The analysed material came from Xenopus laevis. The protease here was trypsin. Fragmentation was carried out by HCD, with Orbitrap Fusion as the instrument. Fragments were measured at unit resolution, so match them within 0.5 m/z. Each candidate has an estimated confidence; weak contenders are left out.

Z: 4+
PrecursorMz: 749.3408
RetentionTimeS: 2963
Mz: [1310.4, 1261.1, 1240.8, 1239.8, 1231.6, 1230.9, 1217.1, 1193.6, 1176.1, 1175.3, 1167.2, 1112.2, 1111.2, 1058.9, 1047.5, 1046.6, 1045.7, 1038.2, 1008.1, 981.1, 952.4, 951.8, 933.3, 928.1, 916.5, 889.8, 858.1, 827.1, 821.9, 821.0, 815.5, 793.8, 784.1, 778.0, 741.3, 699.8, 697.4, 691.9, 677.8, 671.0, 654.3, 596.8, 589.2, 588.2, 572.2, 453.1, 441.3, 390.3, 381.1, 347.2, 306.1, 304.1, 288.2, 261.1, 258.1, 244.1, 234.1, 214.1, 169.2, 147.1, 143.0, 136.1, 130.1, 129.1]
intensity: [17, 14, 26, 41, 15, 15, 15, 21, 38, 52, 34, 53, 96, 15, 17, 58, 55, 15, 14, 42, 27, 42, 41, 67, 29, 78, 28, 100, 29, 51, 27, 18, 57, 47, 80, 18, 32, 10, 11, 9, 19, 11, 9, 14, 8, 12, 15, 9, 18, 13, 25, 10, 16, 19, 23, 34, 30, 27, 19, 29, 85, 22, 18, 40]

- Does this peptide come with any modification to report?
  No.

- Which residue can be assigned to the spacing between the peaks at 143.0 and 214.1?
  It works out to 71.1, which fits alanine (A) (residue mass 71.0).

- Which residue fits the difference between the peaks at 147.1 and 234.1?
  They sit 87.0 apart, and that matches serine (S) (residue mass 87.0).

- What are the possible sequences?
  * AAADGMEQMEMDESRGGTGLRQYYLSK - 0.99

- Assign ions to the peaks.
  - b15++ or y21+++, 827.1
- y19++, 1111.2
- b2+, 143.0
- y19+++, 741.3
- y24+++, 928.1
- y20+++, 784.1
- y18++, 1045.7
- y20++, 1175.3
- y25+++, 951.8
- y17++, 981.1
- y21++, 1239.8
- y1-H2O+, 129.1
- y18+++, 697.4
- y2+, 234.1
- y1+, 147.1
- y15++, 858.1
- b3+, 214.1
- imm(Y), 136.1
- y17+++, 654.3
- y14++, 793.8
- y3+, 347.2